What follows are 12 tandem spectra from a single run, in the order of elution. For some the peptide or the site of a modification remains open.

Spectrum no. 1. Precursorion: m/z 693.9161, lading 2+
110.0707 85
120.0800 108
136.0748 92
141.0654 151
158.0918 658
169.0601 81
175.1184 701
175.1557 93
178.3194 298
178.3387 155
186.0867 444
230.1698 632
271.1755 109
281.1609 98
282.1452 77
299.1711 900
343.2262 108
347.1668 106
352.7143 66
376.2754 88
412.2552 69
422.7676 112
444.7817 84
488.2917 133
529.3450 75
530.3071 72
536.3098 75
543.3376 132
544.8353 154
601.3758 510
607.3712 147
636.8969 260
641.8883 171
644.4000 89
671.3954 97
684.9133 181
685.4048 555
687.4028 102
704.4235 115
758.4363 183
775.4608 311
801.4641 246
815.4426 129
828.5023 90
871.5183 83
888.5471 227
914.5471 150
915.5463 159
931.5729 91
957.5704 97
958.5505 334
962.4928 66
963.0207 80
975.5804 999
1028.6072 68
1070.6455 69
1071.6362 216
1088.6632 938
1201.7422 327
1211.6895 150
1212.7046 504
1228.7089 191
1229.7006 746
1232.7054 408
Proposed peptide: NALLSLAK[TMT6plex]GDR, very high
Chemical formula: C57[13C]4H108N17[15N]O18
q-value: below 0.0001
Species: Homo sapiens
Annotation:
a2 158.0918
b2-NH3 169.0601
y1 175.1184
b2 186.0867
whole tag 230.1698
a3 271.1755
b3-H2O 281.1609
b3-NH3 282.1452
b3 299.1711
y3 347.1668
b4 412.2552
y6++ 444.7817
y7++ 488.2917
y8++ 544.8353
y9++ 601.3758
y10++ 636.8969
parent-H2O++ 684.9133
parent-NH3++ 685.4048
y4-NH3 687.4028
y4 704.4235
y5-NH3 758.4363
y5 775.4608
y6-NH3 871.5183
y6 888.5471
y7-H2O 957.5704
y7-NH3 958.5505
y7 975.5804
y8-H2O 1070.6455
y8-NH3 1071.6362
y8 1088.6632
y9 1201.7422
b10 1212.7046

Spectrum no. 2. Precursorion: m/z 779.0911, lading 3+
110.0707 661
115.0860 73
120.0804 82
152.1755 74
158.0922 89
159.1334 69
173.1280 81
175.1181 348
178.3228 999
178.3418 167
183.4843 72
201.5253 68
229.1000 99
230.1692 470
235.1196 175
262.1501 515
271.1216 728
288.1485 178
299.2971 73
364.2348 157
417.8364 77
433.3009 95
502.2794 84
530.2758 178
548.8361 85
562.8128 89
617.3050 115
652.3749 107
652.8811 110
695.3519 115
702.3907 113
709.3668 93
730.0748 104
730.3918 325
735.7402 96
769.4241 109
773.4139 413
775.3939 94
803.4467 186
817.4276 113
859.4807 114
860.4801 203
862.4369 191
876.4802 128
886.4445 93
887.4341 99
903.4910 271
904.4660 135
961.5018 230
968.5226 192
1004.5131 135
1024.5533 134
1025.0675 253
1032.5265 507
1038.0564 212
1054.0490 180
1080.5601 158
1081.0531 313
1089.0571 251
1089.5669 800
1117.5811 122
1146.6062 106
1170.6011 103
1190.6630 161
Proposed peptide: MRIESLSSQLSNLQK[TMT6plex]ESR, very high
Chemical formula: C94[13C]4H172N29[15N]O33S
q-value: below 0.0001
Species: Homo sapiens
Annotation:
y1-NH3 158.0922
y1 175.1181
whole tag 230.1692
y2 262.1501
b2-NH3 271.1216
b2 288.1485
a4 502.2794
b4 530.2758
b5 617.3050
y9++ 652.3749
y9++ iso1 652.8811
a6 702.3907
b6 730.3918
parent-NH3+++ 773.4139
y12++ 803.4467
b7 817.4276
y5-NH3 859.4807
b8-H2O 886.4445
b8-NH3 887.4341
y14++ 903.4910
b8 904.4660
a9 1004.5131
y16++ 1024.5533
b9 1032.5265
y8 1190.6630

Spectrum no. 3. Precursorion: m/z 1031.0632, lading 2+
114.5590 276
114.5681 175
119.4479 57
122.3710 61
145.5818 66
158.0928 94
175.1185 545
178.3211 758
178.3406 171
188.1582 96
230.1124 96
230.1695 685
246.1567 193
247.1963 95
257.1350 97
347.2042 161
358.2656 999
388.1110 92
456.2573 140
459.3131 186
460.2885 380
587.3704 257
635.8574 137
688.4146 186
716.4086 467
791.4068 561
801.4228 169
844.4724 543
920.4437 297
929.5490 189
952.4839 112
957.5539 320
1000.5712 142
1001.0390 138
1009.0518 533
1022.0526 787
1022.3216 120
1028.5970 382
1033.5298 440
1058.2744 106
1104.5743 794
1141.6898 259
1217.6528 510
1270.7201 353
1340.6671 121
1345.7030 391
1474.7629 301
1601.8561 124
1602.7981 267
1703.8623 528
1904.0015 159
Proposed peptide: K[TMT6plex]TQEQLALEMAELTAR, very high
Chemical formula: C85[13C]4H154N23[15N]O29S
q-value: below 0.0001
Species: Homo sapiens
Annotation:
y1-NH3 158.0928
y1 175.1185
internal TQ 230.1124
whole tag 230.1695
y2 246.1567
y3 347.2042
b2 459.3131
y4 460.2885
b3 587.3704
b9++ 635.8574
a4 688.4146
b4 716.4086
y7 791.4068
b12++ 801.4228
b5 844.4724
y8 920.4437
b6 957.5539
parent-H2O++ 1022.0526
b7 1028.5970
y9 1033.5298
y10 1104.5743
b8 1141.6898
y11 1217.6528
b9 1270.7201
y12 1345.7030
y13 1474.7629
b12 1601.8561
y14 1602.7981
y15 1703.8623

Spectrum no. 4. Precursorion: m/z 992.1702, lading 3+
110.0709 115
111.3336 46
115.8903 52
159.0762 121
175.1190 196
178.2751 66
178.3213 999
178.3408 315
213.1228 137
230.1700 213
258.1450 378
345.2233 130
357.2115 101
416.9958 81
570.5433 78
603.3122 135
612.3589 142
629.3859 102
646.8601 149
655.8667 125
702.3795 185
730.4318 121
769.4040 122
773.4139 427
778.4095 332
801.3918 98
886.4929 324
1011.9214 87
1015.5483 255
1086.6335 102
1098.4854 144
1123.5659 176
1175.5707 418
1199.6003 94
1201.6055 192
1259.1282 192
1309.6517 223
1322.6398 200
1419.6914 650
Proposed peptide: TGVVTDGVK[TMT6plex]HSMNPFC[Carbamidomethyl]EIAVEEAVR, very high
Chemical formula: C125[13C]4H209N34[15N]O41S2
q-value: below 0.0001
Species: Homo sapiens
Annotation:
imm H 110.0709
b2 159.0762
y1 175.1190
whole tag 230.1700
b3 258.1450
y3 345.2233
b4 357.2115
y5 603.3122
internal DGVK[TMT6plex] 629.3859
b11-H2O++ 646.8601
b11++ 655.8667
y6 702.3795
b13-H2O++ 769.4040
y7 773.4139
b13++ 778.4095
y8 886.4929
y9 1015.5483
b9 1086.6335
y17++ 1123.5659
y10 1175.5707
y19++ 1201.6055
y20++ 1259.1282
y21++ 1309.6517
y11 1322.6398
y12 1419.6914

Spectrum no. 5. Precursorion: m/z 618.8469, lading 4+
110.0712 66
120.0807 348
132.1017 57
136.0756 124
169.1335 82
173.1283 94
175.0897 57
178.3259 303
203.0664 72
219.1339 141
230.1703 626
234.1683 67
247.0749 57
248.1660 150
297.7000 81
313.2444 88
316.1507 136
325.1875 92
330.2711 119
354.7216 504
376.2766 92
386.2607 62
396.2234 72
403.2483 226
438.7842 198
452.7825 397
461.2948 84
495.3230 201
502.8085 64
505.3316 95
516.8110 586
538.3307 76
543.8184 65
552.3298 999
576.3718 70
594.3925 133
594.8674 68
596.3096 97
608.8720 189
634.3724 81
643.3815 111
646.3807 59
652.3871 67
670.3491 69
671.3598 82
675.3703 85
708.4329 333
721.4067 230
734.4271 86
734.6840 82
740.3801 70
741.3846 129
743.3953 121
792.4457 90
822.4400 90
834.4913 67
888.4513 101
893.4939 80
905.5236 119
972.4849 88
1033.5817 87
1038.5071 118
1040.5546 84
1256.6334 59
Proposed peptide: K[TMT6plex]HVNPVQALSEFK[TMT6plex]AMDSI, low; [TMT6plex]-KHVNPVQALSEFK[TMT6plex]AMDSI, low
The site of the modification is ambiguous.
Species: Homo sapiens
Annotation (first sequence):
imm H 110.0712
imm F 120.0807
y1 132.1017
internal DS 203.0664
y2 219.1339
whole tag 230.1703
internal MD 247.0749
b2++ 248.1660
b3++ 297.7000
y3-H2O 316.1507
internal PVQ 325.1875
a1 330.2711
b4++ 354.7216
internal PVQA 396.2234
b5++ 403.2483
b6++ 452.7825
b2 495.3230
internal FK[TMT6plex] 505.3316
b7++ 516.8110
b8-NH3++ 543.8184
b8++ 552.3298
internal FK[TMT6plex]A 576.3718
b3 594.3925
b9++ 608.8720
internal EFK[TMT6plex] 634.3724
b10-H2O++ 643.3815
b13+++ 646.3807
b10++ 652.3871
internal K[TMT6plex]AMD 675.3703
b4 708.4329
internal SEFK[TMT6plex] 721.4067
y6 893.4939
y9 1256.6334

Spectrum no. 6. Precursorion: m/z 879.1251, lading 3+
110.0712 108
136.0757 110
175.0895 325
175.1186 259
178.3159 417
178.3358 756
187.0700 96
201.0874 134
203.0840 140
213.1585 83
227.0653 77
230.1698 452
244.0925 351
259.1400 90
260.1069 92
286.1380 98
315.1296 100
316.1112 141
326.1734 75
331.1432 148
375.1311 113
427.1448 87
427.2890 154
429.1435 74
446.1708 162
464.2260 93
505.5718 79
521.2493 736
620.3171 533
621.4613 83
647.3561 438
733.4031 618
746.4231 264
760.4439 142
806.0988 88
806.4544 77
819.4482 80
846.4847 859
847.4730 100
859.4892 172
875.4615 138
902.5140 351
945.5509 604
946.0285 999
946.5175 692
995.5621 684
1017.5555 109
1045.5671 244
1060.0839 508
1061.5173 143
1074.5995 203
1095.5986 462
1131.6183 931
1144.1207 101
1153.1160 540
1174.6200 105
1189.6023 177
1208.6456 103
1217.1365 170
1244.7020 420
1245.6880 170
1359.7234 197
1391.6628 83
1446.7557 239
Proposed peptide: AMQDAEVSK[TMT6plex]SDIGEVILVGGMTR, very high
Chemical formula: C108[13C]4H192N29[15N]O38S2
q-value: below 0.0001
Species: Homo sapiens
Annotation:
a2 175.0895
y1 175.1186
internal DA 187.0700
internal AE 201.0874
b2 203.0840
internal VI 213.1585
whole tag 230.1698
internal QD 244.0925
y2-NH3 259.1400
internal MQ 260.1069
internal DIG 286.1380
internal QDA 315.1296
internal DAE 316.1112
b3 331.1432
internal MQD 375.1311
b4-NH3 429.1435
b4 446.1708
y4 464.2260
y5 521.2493
y6 620.3171
internal SK[TMT6plex]SD 647.3561
y7 733.4031
y8 846.4847
y15++ 902.5140
y9 945.5509
y16++ 946.0285
y17++ 995.5621
y18++ 1060.0839
y10 1074.5995
y19++ 1095.5986
y11 1131.6183
y20-H2O++ 1144.1207
y20++ 1153.1160
b9 1189.6023
y21++ 1217.1365
y12 1244.7020
y13 1359.7234
b11 1391.6628
y14 1446.7557

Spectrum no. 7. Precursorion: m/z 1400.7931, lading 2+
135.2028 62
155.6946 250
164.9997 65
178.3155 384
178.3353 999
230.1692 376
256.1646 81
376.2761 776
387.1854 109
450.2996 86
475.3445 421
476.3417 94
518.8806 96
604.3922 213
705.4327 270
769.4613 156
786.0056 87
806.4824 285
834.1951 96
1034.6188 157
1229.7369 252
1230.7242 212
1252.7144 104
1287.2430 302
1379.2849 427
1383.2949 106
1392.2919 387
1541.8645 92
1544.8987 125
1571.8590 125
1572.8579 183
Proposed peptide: VETGILRPGMVVTFAPVNITTEVK[TMT6plex], high
Chemical formula: C124[13C]4H215N30[15N]O36S
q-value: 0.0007
Species: Homo sapiens
Annotation:
whole tag 230.1692
y1 376.2761
b4 387.1854
y2 475.3445
y3 604.3922
y4 705.4327
b7 769.4613
y5 806.4824
y9 1229.7369
b12 1252.7144
parent-NH3++ 1392.2919
b15 1571.8590
b15 iso1 1572.8579

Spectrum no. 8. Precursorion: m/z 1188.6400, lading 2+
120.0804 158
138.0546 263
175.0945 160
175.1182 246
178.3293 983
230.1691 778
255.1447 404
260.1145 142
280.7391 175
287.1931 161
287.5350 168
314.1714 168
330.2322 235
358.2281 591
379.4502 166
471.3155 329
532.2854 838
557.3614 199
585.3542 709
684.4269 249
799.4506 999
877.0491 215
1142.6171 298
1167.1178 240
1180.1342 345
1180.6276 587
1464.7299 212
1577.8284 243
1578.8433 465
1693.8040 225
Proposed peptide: [TMT6plex]-GALNVDLTEFQTNLVPYPR, very high
Chemical formula: C105[13C]4H171N26[15N]O32
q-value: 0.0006
Peptide ends: one end was not made by the enzyme
Annotation:
imm F 120.0804
y1 175.1182
whole tag 230.1691
y2-NH3 255.1447
b1 287.1931
a2 330.2322
b2 358.2281
b3 471.3155
y4 532.2854
a4 557.3614
b4 585.3542
b5 684.4269
b6 799.4506
b9 1142.6171
parent-NH3++ 1180.1342
parent-NH3++ iso1 1180.6276
y12 1464.7299
y13 1577.8284

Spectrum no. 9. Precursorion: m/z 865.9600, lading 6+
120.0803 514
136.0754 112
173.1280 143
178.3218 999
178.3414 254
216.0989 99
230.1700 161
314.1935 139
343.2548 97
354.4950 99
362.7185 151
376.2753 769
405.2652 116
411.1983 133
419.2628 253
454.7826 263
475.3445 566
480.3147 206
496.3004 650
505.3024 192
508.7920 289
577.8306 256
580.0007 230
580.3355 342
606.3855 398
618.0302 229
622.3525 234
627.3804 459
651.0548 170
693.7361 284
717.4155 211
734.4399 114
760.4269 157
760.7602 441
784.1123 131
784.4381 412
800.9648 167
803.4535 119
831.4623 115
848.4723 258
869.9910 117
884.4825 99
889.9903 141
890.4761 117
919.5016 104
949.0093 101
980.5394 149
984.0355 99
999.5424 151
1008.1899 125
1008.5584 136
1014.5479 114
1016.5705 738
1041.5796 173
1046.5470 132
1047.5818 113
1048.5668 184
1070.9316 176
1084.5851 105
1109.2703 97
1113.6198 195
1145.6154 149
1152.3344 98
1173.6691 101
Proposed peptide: [TMT6plex]-IHFPLATYAPVISAEK[TMT6plex]AYHEQLTVAEITN[Deamidated]AC[Carbamidomethyl]FEPANQMVK[TMT6plex], low; [TMT6plex]-IHFPLATYAPVISAEK[TMT6plex]AYHEQLTVAEITNAC[Carbamidomethyl]FEPANQMVK[TMT6plex] selected as M+1, very low; [TMT6plex]-IHFPLATYAPVISAEK[TMT6plex]AYHEQ[Deamidated]LTVAEITNAC[Carbamidomethyl]FEPANQMVK[TMT6plex], very low
Species: Homo sapiens
Annotation (first sequence):
imm F 120.0803
imm Y 136.0754
whole tag 230.1700
b3++ 314.1935
b1 343.2548
b4++ 362.7185
y1 376.2753
internal PANQ 411.1983
b5++ 419.2628
b6++ 454.7826
y2 475.3445
b2 480.3147
b7-H2O++ 496.3004
b7++ 505.3024
y7++ 508.7920
b8-H2O++ 577.8306
y3 606.3855
b9++ 622.3525
b3 627.3804
y4-NH3 717.4155
y4 734.4399
y5-NH3 831.4623
y5 848.4723
y7-NH3 999.5424
y7 1016.5705
b26+++ 1113.6198
y8 1145.6154

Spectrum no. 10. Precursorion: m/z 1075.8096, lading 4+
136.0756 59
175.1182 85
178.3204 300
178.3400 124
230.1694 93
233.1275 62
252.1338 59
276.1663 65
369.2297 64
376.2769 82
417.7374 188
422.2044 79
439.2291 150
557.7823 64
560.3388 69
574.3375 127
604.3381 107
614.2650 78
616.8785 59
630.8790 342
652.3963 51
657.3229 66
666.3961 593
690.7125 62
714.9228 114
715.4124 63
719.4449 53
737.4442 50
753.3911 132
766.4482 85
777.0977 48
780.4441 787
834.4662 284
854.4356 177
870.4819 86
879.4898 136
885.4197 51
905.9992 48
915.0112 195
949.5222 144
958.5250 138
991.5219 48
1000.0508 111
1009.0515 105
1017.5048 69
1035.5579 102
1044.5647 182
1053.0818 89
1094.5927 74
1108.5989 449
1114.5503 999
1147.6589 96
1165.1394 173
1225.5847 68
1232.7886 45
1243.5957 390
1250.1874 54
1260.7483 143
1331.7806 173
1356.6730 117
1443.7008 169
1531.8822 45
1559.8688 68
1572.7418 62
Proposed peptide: [TMT6plex]-YGIRN[Deamidated]SLLIAPMPTASTAQILGNNESIEPYTSNIYTR selected as M+1, high
Chemical formula: C187[13C]4H305N48[15N]O61S
Species: Homo sapiens
Annotation:
imm Y 136.0756
y1 175.1182
whole tag 230.1694
y2 276.1663
b5++ 417.7374
y3-NH3 422.2044
y3 439.2291
y9++ 557.7823
b8++ 574.3375
b9++ 630.8790
b10++ 666.3961
b11++ 714.9228
b4 719.4449
y6 753.3911
b12++ 780.4441
b5 834.4662
y7 854.4356
b14-H2O++ 870.4819
b14++ 879.4898
b15-H2O++ 905.9992
b15++ 915.0112
b16-H2O++ 949.5222
b16++ 958.5250
b17-H2O++ 1000.0508
b17++ 1009.0515
y8 1017.5048
b18-H2O++ 1035.5579
b18++ 1044.5647
b19++ 1108.5989
y9 1114.5503
b8 1147.6589
b20++ 1165.1394
y10-H2O 1225.5847
y10 1243.5957
b22++ 1250.1874
b9 1260.7483
b10 1331.7806
y11 1356.6730
y12 1443.7008
a12 1531.8822
b12 1559.8688
y13 1572.7418

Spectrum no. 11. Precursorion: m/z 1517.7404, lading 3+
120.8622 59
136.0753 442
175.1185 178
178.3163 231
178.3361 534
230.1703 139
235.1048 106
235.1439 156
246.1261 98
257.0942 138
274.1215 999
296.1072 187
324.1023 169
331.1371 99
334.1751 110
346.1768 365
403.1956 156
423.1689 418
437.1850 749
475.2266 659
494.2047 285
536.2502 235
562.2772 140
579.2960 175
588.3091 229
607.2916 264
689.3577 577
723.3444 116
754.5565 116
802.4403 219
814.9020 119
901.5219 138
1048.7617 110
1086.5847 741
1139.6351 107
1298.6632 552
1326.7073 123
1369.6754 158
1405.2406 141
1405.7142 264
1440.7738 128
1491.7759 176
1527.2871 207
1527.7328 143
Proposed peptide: LC[Carbamidomethyl]YVALDFEQEMATAASSSSLEK[TMT6plex]SYELPDGQVITIGNER, high
Chemical formula: C194[13C]4H313N48[15N]O69S2
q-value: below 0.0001
Annotation:
imm Y 136.0753
y1 175.1185
whole tag 230.1703
a2 246.1261
b2 274.1215
internal C[Carbamidomethyl]Y-CO 296.1072
internal C[Carbamidomethyl]Y 324.1023
internal YVA 334.1751
internal C[Carbamidomethyl]YV 423.1689
b3 437.1850
y4 475.2266
internal C[Carbamidomethyl]YVA 494.2047
b4 536.2502
a5 579.2960
y5 588.3091
b5 607.2916
y6 689.3577
y7 802.4403
y8 901.5219
y10 1086.5847
y12 1298.6632
y24++ 1405.2406

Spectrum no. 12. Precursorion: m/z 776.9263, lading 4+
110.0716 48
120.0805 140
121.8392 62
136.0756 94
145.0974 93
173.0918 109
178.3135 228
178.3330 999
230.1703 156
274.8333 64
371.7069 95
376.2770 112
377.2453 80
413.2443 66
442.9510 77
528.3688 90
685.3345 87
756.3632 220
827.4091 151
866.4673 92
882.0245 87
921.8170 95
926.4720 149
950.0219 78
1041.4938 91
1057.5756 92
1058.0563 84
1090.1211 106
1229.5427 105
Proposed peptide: TAIGK[TMT6plex]AGYTDK[TMT6plex]VVIGMDVAASEFFR, high
Chemical formula: C135[13C]8H228N32[15N]2O40S
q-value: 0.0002
Species: Homo sapiens
Annotation:
imm F 120.0805
imm Y 136.0756
a2 145.0974
b2 173.0918
whole tag 230.1703
b6-H2O++ 377.2453
internal IGK[TMT6plex] 528.3688
y5 685.3345
y6 756.3632
y7 827.4091
b13++ 882.0245
y8 926.4720
y9 1041.4938
y17++ 1057.5756
b17++ 1090.1211
y11 1229.5427

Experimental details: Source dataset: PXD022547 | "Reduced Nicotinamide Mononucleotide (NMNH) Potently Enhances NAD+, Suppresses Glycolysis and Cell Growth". Source organism: Homo sapiens. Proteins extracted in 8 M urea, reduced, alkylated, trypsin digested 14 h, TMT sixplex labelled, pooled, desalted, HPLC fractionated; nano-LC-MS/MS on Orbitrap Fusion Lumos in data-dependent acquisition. Experimental condition: material: cultured cells. The enzyme used for digestion was trypsin. The fragmentation method was HCD, and the measurements were made on Orbitrap Fusion Lumos.